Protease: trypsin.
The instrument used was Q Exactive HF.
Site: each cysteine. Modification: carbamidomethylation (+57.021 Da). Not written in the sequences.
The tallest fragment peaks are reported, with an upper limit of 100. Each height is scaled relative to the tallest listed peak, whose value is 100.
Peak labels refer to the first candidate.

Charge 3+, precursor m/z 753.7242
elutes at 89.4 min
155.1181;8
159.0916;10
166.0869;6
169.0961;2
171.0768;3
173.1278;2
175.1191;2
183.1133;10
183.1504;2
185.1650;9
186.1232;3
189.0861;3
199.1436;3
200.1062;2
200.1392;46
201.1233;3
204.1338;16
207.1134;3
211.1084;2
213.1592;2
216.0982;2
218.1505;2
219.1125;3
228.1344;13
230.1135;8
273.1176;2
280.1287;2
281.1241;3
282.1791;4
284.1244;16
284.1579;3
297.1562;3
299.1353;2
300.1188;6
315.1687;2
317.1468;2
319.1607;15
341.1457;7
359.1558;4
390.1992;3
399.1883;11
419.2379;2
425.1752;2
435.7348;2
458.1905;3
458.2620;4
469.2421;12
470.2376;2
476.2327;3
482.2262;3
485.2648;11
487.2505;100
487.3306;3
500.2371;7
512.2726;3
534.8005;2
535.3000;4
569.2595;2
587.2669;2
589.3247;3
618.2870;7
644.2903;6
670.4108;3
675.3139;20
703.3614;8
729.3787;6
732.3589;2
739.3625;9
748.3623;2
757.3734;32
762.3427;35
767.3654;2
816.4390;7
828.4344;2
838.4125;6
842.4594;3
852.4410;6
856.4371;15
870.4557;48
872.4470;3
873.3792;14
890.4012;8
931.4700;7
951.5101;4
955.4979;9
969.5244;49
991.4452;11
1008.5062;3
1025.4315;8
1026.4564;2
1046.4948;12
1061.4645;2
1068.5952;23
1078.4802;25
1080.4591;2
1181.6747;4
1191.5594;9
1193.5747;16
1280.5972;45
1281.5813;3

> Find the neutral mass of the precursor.
2258.151 Da, the result of (m/z minus 1.00728) times 3.

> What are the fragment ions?
* 204.1338 = y2
* 319.1607 = y3
* 390.1992 = y4
* 487.2505 = y5
* 618.2870 = y6
* 675.3139 = y7
* 762.3427 = y8
* 890.4012 = y9
* 991.4452 = y10
* 1078.4802 = y11
* 1191.5594 = y12
* 512.2726 = b5
* 757.3734 = b8
* 870.4557 = b9
* 969.5244 = b10
* 1068.5952 = b11
* 1181.6747 = b12
* 186.1232 = y2-H2O
* 469.2421 = y5-H2O
* 873.3792 = y9-NH3
* 1061.4645 = y11-NH3
* 739.3625 = b8-H2O
* 852.4410 = b9-H2O
* 951.5101 = b10-H2O
* 183.1504 = a2
* 729.3787 = a8
* 842.4594 = a9
* 169.0961 = int. PA
* 171.0768 = int. TS-H2O
* 173.1278 = int. VT-CO
* 183.1133 = int. VT-H2O
* 185.1650 = int. IV-CO
* 189.0861 = int. TS
* 199.1436 = int. VV
* 201.1233 = int. VT
* 213.1592 = int. IV
* 216.0982 = int. QS
* 230.1135 = int. TQ
* 273.1176 = int. QSG
* 284.1244 = int. PAD
* 299.1353 = int. STQ-H2O
* 300.1188 = int. PSD
* 317.1468 = int. STQ
* 341.1457 = int. PADG
* 399.1883 = int. PSDV
* 500.2371 = int. PSDVT
* 587.2669 = int. PSDVTS

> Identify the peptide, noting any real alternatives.
1) IPSDVTSGIVVLSTQSGMPADGK | fairly high

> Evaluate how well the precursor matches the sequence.
Theoretical m/z = 753.7227, thus error = +1.9 ppm.

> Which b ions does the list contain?
b5, b8, b9, b10, b11 and b12.